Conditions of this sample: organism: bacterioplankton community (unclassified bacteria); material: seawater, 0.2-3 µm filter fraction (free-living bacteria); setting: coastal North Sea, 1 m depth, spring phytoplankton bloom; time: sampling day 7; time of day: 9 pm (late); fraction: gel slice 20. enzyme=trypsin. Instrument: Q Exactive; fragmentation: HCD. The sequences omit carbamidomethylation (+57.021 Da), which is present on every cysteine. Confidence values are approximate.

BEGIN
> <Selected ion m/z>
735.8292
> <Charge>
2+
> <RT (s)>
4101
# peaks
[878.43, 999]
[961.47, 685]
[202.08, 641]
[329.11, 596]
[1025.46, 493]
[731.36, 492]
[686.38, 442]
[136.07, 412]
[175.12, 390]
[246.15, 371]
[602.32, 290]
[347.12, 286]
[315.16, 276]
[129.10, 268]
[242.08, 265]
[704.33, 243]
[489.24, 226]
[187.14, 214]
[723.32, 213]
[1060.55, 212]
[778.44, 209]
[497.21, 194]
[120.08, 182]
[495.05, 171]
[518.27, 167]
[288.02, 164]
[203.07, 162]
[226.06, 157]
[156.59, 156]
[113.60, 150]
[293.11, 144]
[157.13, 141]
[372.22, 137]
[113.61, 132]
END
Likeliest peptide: DSGSVM[Oxidation]FELNEAR, probability 0.99
Elemental formula: C60H95N17O24S; Monoisotopic mass: 1469.6457 Da; Error: -1.2 ppm; Explained intensity: 53%; Order taken from the database: D1-S2, G3-S4, N10-E11
Labelled peaks: Imm-F (120.08), y1 (175.12), b2 (203.07), b3-H2O (242.08), y2 (246.15), b4-H2O (329.11), b4 (347.12), y4 (489.24), y5 (602.32), y6 (731.36), y7 (878.43), y8-CH4SO (961.47), y8 (1025.46)